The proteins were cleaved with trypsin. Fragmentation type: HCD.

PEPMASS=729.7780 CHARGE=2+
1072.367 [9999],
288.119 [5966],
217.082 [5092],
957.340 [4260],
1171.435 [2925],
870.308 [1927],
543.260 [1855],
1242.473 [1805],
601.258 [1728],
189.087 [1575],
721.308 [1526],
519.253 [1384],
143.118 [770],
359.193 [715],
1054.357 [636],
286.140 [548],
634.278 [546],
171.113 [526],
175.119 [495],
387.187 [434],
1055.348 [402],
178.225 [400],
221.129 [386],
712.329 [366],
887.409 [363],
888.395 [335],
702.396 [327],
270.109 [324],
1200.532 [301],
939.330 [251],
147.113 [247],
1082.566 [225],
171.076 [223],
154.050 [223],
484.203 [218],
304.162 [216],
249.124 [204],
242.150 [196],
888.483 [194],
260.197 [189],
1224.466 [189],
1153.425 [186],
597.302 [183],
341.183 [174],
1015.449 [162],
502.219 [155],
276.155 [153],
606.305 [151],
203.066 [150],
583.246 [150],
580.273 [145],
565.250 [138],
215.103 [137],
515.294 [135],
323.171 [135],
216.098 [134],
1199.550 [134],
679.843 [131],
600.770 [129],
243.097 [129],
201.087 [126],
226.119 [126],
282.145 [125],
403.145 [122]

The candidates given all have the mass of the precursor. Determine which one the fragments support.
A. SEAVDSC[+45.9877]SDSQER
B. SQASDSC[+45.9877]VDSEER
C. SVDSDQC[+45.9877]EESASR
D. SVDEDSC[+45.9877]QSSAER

Choice A, SEAVDSC[+45.9877]SDSQER. In terms of matched b and y ions, the counts are 14 for A, 4 for B, 1 for C and 2 for D.

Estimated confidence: 99%
Ions assigned: 143.118 [int(AV-CO)]; 171.113 [int(AV)]; 175.119 [y1]; 189.087 [a2]; 201.087 [int(EA)]; 203.066 [int(DS)]; 215.103 [int(VD)]; 216.098 [int(SQ)]; 217.082 [b2]; 270.109 [b3-H2O]; 286.140 [int(AVD)]; 288.119 [b3]; 304.162 [y2]; 359.193 [a4]; 387.187 [b4]; 484.203 [b5-H2O]; 502.219 [b5]; 519.253 [y4]; 634.278 [y5]; 721.308 [y6]; 870.308 [y7]; 939.330 [y8-H2O]; 957.340 [y8]; 1054.357 [y9-H2O]; 1055.348 [y9-NH3]; 1072.367 [y9]; 1153.425 [y10-H2O]; 1171.435 [y10]; 1224.466 [y11-H2O]; 1242.473 [y11]